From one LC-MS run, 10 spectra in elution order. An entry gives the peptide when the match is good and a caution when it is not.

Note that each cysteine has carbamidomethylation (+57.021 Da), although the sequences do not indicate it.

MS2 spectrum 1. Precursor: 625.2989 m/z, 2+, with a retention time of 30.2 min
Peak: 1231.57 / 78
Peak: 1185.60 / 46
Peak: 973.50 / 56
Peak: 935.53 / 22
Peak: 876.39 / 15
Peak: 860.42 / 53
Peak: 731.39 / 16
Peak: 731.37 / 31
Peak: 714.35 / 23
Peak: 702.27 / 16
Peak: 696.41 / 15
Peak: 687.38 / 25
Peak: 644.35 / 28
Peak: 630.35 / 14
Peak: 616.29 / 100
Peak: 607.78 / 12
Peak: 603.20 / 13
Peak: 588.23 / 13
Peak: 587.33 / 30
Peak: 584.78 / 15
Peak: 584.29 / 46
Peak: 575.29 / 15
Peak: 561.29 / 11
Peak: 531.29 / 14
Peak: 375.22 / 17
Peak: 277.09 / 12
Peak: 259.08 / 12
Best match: EM[Oxidation]LESGAQNVR
P(correct): 99%
Other contenders: none in contention
Modifications: oxidation on M2
Precursor error: +5.1 ppm
Bond coverage: 5 of 10
Residues whose order the peaks leave open: E1-M2, A7-R11
Fragment annotation:
prec-H2O^2+: 616.29
y_8: 860.42
y_5: 587.33
y_6: 644.35
y_7-NH3: 714.35
y_7: 731.39
b_5-H2O: 588.23
b_2: 277.09
b_2-H2O: 259.08

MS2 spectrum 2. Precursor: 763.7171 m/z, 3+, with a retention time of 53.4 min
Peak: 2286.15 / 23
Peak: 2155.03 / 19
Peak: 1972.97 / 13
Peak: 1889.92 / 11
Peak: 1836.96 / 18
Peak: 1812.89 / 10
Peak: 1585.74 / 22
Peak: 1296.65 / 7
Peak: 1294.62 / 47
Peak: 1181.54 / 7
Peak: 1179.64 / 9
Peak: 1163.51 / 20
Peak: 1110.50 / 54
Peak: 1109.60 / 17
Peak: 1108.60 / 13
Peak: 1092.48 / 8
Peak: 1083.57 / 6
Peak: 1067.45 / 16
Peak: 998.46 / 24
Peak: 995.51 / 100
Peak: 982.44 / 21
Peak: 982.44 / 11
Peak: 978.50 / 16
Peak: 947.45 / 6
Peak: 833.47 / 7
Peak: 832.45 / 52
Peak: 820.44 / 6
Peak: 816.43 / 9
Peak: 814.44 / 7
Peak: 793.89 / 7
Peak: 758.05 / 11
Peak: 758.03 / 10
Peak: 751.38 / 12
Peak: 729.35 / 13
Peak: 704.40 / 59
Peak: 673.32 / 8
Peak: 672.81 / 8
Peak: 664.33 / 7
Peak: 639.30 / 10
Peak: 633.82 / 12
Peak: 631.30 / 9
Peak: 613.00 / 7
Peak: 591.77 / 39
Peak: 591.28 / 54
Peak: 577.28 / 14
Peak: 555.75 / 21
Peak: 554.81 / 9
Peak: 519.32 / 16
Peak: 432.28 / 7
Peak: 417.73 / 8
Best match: INHTGEVCAQALYQGQSLTAK
P(correct): 90%
Other contenders: none in contention
Modifications: only the fixed ones
Precursor error: +3.3 ppm
Bond coverage: 9 of 20
Residues whose order the peaks leave open: I1-V7, C8-A9, G15-Q16, L18-K21
Fragment annotation:
y_9: 995.51
y_7: 704.40
b_10: 1110.50
b_11^2+: 591.28
y_8: 832.45
b_12: 1294.62
b_14: 1585.74
b_9: 982.44
b_10^2+: 555.75
y_10 isotope: 1109.60
y_9-NH3: 978.50
y_5: 519.32
y_10: 1108.60
b_13^2+: 729.35
b_7: 751.38
b_12-NH3^2+: 639.30
prec-NH3^3+: 758.03
y_11: 1179.64
y_10^2+: 554.81
b_10-H2O: 1092.48
y_4: 432.28
b_11: 1181.54
y_8-H2O: 814.44

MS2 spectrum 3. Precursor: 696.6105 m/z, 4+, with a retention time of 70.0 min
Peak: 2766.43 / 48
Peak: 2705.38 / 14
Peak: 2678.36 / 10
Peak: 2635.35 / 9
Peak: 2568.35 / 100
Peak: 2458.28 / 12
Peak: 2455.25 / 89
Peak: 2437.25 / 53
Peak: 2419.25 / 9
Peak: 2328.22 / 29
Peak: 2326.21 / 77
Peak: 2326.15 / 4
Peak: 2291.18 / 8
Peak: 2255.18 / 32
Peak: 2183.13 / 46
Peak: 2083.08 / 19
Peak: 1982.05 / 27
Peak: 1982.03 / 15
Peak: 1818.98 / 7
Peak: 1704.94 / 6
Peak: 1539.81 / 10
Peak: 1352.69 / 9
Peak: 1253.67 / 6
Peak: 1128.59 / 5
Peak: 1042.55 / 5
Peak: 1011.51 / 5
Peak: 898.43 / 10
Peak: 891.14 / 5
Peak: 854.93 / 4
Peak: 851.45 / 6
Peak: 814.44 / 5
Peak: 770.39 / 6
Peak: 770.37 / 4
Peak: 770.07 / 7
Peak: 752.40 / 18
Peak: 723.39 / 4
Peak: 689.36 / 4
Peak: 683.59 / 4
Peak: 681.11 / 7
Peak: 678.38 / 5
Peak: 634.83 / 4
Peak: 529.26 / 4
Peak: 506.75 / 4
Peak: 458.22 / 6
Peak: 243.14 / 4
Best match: NTLEAATTYNHTLITKIQEEVHEK
P(correct): 90%
Other contenders: none in contention
Modifications: none
Precursor error: -0.3 ppm
Bond coverage: 11 of 23
Residues whose order the peaks leave open: N1-T2, A6-T7, H11-K16, E19-K24
Fragment annotation:
y_22: 2568.35
y_21: 2455.25
y_20: 2326.21
y_21-H2O: 2437.25
y_19: 2255.18
y_17: 2083.08
y_19^3+: 752.40
y_16: 1982.03
y_7: 898.43
y_15: 1818.98
b_4: 458.22
y_14: 1704.94
y_8: 1011.51
b_5: 529.26
internal LE: 243.14
y_6: 770.37

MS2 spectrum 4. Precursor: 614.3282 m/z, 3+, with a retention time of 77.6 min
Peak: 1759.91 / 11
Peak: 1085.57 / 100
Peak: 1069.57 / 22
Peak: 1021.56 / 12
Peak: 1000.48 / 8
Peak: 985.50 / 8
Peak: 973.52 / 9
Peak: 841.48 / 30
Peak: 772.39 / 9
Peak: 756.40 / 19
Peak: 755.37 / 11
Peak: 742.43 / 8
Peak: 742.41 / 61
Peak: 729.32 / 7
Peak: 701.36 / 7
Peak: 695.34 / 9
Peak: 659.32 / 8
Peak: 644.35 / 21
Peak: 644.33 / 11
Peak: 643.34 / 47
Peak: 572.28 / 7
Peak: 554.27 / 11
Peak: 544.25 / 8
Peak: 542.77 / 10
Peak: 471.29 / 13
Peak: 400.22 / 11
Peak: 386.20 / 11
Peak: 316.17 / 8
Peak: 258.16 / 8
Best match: WVNTAIAPM[Oxidation]VVGDNLPK
P(correct): 90%
Other contenders: none in contention
Modifications: oxidation on M9
Precursor error: +4.1 ppm
Bond coverage: 6 of 16
Residues whose order the peaks leave open: W1-A5, I6-A7, P8-M9, G12-D13, N14-K17
Fragment annotation:
y_10: 1085.57
y_7: 742.41
y_6: 643.34
y_8: 841.48
b_7: 756.40
y_4: 471.29
y_10-CH4SO: 1021.56
internal NTAI: 400.22
b_5-H2O: 554.27
internal VNTA: 386.20
a_2: 258.16
b_9: 1000.48
b_5: 572.28

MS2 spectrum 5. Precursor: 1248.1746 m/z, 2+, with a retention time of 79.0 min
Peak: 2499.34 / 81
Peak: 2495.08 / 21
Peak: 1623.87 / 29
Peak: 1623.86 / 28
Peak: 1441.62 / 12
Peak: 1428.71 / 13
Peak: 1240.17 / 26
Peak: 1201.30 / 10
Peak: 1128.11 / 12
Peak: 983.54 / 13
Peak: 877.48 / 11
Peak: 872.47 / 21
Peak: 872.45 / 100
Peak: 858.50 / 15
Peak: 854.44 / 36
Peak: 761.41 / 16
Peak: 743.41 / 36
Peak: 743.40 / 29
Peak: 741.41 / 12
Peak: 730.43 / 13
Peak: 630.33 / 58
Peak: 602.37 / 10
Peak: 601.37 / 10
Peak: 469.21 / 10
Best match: LQASMVLEPQLM[Oxidation]APIQQGQVIGK
P(correct): 60%
Other contenders: none in contention
Fragment annotation:
b_8: 872.45
b_6: 630.33
b_7: 743.41
b_8-H2O: 854.44
y_15: 1623.87
b_13: 1428.71
y_6: 601.37

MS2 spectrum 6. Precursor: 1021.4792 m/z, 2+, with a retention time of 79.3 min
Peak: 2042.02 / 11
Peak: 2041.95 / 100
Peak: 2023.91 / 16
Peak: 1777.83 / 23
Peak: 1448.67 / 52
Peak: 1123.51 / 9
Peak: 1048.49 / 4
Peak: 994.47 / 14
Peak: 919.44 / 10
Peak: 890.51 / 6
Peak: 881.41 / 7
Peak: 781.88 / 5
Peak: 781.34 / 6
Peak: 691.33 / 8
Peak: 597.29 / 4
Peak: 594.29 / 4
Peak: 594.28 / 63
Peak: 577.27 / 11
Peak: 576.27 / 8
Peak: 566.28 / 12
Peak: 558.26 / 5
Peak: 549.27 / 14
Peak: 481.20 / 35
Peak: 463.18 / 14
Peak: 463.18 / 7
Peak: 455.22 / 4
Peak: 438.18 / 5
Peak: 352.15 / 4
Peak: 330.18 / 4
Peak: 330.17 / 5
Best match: TYSELPDLEITCAICEK
P(correct): 99%
Other contenders: none in contention
Modifications: only the fixed ones
Precursor error: +2.7 ppm
Bond coverage: 8 of 16
Residues whose order the peaks leave open: T1-Y2, D7-L8, I10-A13, I14-K17
Fragment annotation:
prec: 2041.95
b_5: 594.28
y_12: 1448.67
b_4: 481.20
y_15: 1777.83
b_4-H2O: 463.18
y_8: 994.47
y_4: 549.27
b_8: 919.44
y_9: 1123.51
b_5-H2O: 576.27
b_6: 691.33
internal SEL: 330.17
b_3: 352.15
b_9: 1048.49

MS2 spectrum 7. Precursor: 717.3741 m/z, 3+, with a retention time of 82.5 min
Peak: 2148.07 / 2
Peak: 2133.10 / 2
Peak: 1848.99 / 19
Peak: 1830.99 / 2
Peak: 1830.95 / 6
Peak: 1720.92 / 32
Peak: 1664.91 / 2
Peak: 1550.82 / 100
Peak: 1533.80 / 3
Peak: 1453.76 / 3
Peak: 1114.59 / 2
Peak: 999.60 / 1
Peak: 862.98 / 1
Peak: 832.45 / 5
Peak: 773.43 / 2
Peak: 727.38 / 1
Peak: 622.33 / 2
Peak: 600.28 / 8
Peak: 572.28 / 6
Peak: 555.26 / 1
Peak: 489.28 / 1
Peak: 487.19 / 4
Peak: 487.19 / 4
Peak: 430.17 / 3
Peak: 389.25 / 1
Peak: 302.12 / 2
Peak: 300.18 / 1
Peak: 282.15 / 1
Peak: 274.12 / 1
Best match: DWQGLPPLEPDRLEDTLR
P(correct): 90%
Other contenders: none in contention
Modifications: none
Precursor error: +9.3 ppm
Bond coverage: 8 of 17
Residues whose order the peaks leave open: D1-W2, P7-L8, P10-D15, T16-R18
Fragment annotation:
y_13: 1550.82
y_15: 1720.92
y_16: 1848.99
b_5: 600.28
a_5: 572.28
y_14^2+: 832.45
b_4: 487.19
b_3: 430.17
y_13-NH3: 1533.80
y_12: 1453.76
y_9: 1114.59
b_2: 302.12
y_16-H2O: 1830.99
y_10^2+: 622.33
a_2: 274.12
y_12^2+: 727.38
y_3: 389.25

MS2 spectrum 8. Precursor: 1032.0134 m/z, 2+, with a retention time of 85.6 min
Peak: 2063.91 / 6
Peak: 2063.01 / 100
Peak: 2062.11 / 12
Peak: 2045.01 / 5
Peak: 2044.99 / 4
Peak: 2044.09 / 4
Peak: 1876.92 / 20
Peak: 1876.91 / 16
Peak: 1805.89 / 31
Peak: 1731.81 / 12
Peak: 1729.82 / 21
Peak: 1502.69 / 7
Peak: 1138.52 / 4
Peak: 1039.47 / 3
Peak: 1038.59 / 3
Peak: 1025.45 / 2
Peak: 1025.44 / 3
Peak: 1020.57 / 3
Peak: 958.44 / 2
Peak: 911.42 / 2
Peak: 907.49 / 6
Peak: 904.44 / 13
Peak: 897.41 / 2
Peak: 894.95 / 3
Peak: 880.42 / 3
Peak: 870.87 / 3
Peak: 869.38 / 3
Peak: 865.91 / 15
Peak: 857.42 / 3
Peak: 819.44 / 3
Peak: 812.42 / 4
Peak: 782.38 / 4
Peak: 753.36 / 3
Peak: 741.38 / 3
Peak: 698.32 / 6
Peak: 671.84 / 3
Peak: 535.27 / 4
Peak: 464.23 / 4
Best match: SVAPSLDAALLDEM[Oxidation]VASMAR
P(correct): 90%
Other contenders: none in contention
Modifications: oxidation on M14
Precursor error: +2.3 ppm
Bond coverage: 8 of 19
Residues whose order the peaks leave open: S1-V2, P4-A8, D12-V15, S17-R20
Fragment annotation:
prec: 2063.01
y_17: 1805.89
y_18: 1876.91
b_10-H2O: 907.49
y_10: 1138.52
y_4: 464.23
y_5: 535.27
b_9: 812.42
y_9: 1025.44
b_8: 741.38
b_11-H2O: 1020.57
b_11: 1038.59

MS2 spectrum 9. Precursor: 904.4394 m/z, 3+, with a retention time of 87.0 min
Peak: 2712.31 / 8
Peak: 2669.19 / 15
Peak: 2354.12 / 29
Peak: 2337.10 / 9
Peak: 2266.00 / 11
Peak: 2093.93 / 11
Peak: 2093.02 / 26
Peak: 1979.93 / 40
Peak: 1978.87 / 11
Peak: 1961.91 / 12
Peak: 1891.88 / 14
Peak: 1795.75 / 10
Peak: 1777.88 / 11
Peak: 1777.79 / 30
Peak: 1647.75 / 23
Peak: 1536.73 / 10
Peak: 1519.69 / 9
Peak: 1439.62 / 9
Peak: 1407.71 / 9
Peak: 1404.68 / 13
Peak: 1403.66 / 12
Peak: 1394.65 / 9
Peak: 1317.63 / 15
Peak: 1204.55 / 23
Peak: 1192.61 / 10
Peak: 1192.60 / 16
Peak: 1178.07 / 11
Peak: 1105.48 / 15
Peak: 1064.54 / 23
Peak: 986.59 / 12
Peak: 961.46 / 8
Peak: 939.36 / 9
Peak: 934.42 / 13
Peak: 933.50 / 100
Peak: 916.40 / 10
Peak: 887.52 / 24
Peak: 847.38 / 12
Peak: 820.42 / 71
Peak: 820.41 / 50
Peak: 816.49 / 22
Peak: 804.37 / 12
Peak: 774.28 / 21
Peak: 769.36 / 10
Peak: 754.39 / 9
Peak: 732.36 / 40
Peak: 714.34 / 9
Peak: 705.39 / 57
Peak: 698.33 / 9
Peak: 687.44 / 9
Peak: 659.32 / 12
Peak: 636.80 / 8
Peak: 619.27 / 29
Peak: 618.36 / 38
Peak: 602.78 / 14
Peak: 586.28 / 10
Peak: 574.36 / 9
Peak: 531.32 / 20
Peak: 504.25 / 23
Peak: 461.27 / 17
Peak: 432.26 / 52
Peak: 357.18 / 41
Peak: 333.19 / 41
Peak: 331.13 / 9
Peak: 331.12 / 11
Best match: ADAVFDLDSGNVISDQMLDSSVVSAR
P(correct): 99%
Other contenders: none in contention
Modifications: none
Precursor error: +7.7 ppm
Bond coverage: 19 of 25
Residues whose order the peaks leave open: A1-V4, G10-N11, S24-R26
Fragment annotation:
y_9: 933.50
y_8: 820.42
y_7: 705.39
y_4: 432.26
y_3: 333.19
b_4: 357.18
b_7: 732.36
y_19: 1979.93
y_6: 618.36
b_6: 619.27
y_20: 2093.02
y_10: 1064.54
b_5: 504.25
b_12: 1204.55
b_16: 1647.75
y_5: 531.32
y_11: 1192.60
b_11: 1105.48
b_13: 1317.63
b_18: 1891.88
b_14: 1404.68
b_9: 934.42
b_8: 847.38
y_19-H2O: 1961.91
b_20: 2093.93
y_22^2+: 1178.07
y_17: 1777.88
b_9-H2O: 916.40
internal SDQ: 331.13
y_13: 1394.65
b_7-H2O: 714.34
y_22-H2O: 2337.10
b_15: 1519.69

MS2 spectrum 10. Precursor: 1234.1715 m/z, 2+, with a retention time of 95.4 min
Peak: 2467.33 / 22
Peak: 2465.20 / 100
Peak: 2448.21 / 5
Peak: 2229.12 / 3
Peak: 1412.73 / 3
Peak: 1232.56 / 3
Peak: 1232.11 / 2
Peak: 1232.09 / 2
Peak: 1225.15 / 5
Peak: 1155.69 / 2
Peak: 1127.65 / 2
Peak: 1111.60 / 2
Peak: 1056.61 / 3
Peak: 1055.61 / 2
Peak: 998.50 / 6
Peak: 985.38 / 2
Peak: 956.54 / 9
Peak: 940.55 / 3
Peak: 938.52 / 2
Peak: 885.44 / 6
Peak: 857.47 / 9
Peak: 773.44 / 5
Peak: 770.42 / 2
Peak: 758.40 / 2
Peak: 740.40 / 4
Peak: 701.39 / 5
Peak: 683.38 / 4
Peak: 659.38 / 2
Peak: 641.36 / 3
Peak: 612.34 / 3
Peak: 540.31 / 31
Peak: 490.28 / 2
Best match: TVVSATAAGVVVAETLIDETPPAGAK
P(correct): 90%
Other contenders: none in contention
Modifications: none
Precursor error: +2.7 ppm
Bond coverage: 10 of 25
Residues whose order the peaks leave open: T1-A8, A13-T15, D18-E19, P21-K26
Fragment annotation:
y_6: 540.31
prec: 2467.33
b_10: 857.47
b_11: 956.54
y_9: 885.44
y_10: 998.50
prec-H2O^2+: 1225.15
b_8: 701.39
b_9-H2O: 740.40
b_8-H2O: 683.38
y_14: 1412.73
y_7: 641.36
b_7-H2O: 612.34
b_9: 758.40
b_12: 1055.61
y_11: 1111.60
b_11-H2O: 938.52

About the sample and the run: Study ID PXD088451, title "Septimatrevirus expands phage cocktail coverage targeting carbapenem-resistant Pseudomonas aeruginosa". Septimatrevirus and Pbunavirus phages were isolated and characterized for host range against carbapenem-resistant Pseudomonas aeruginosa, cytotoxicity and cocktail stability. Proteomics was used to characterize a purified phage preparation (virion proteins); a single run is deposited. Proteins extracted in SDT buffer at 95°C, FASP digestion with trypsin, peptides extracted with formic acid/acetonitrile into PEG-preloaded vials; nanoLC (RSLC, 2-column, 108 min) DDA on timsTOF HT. Protease: trypsin. Analysis was carried out on timsTOF HT.